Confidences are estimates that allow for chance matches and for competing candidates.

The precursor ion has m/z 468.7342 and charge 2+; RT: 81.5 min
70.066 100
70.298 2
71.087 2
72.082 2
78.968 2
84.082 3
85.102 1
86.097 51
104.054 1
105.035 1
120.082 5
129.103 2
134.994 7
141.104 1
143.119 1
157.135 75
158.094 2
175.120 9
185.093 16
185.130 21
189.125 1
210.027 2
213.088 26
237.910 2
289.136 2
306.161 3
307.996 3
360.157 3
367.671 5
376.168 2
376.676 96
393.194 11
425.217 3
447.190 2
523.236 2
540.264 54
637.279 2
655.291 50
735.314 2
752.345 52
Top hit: ALPDFSMR
Confidence in the match: 99%
Lower-ranked matches: none
Molecular formula: C41H65N11O12S
Theoretical neutral mass: 935.4535 Da
Precursor mass error: +0.4 ppm
Share of listed intensity explained: 94%
Bonds covered: 6 of 7
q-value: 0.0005
Precursor neutral mass: 935.454 Da
Order not shown by the fragments: A1-L2
Labelled peaks: 175.120 y(1), 306.161 y(2), 393.194 y(3), 540.264 y(4), 655.291 y(5), 752.345 y(6), 376.676 y(6)^2, 185.130 b(2), 158.094 y(1)-NH3, 289.136 y(2)-NH3, 376.168 y(3)-NH3, 523.236 y(4)-NH3, 637.279 y(5)-H2O, 735.314 y(6)-NH3, 367.671 y(6)-H2O^2, 157.135 a(2), 185.093 internal PD-CO, 213.088 internal PD, 360.157 internal PDF, 447.190 internal PDFS, 70.066 P immonium, 86.097 L/I immonium, 104.054 M immonium, 120.082 F immonium

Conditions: Peptides were produced with trypsin as the protease. MS instrument: Q Exactive.